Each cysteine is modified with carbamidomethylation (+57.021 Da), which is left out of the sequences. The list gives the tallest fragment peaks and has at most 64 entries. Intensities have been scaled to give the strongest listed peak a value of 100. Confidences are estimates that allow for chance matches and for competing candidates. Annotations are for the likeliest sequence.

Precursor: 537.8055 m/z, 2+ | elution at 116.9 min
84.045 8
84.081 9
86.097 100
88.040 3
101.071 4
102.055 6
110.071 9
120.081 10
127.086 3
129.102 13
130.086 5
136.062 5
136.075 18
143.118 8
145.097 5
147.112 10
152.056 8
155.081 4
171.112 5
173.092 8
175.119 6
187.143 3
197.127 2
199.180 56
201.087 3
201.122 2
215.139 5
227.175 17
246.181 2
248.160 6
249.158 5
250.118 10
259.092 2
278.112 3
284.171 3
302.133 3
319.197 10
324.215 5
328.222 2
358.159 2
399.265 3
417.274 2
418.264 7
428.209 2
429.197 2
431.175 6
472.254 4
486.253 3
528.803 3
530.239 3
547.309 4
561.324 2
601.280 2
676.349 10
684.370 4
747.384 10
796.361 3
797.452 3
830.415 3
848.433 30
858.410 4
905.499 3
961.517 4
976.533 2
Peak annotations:
147.112  y1
248.160  y2
319.197  y3
418.264  y4
547.309  y5
676.349  y6
747.384  y7
848.433  y8
961.517  y9
227.175  b2
328.222  b3
129.102  y1-H2O
130.086  y1-NH3
830.415  y8-H2O
472.254  y9-H2O++
199.180  a2
528.803  parent-H2O++
143.118  int VA-CO
145.097  int TA-CO
155.081  int TA-H2O
171.112  int VA
173.092  int TA
187.143  int LT-CO
197.127  int LT-H2O
201.087  int AE
215.139  int LT
259.092  int EE
302.133  int TAE
358.159  int EEV
429.197  int AEEV
431.175  int TAEE
84.045  immonium E-H2O
84.081  immonium K-NH3
86.097  immonium L/I
102.055  immonium E
Ranked matches:
#1 LLTAEEVATK [very strong]
Modified residues: none
Calculated mass: 1073.5968 Da
Error: -0.4 ppm
Observed mass: 1073.596 Da
Order taken from the database: none

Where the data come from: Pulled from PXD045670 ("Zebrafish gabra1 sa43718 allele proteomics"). The material is from Danio rerio. Conditions of this sample: material: whole brain homogenate. Digestion was done with trypsin. The data come from Q Exactive.